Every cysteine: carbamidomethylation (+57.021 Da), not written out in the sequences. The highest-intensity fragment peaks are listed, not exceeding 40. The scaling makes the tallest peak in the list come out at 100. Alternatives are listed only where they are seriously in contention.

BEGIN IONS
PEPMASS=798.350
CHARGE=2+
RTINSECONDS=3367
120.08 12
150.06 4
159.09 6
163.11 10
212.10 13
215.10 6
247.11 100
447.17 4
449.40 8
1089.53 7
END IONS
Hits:
1. GTEAAGATMWEMIPM 0.60
Neutral mass: 1594.685 Da
Explained peaks: 150.06 y_1, 159.09 imm(W), 247.11 y_2, 447.17 int(MWE)

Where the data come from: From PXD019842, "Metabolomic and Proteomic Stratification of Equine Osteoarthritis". The sample was sourced from Equus caballus. Sample conditions: material: synovial fluid; extract: native (no depletion). Enzyme used for proteolysis: trypsin. The instrument in this experiment was Q Exactive.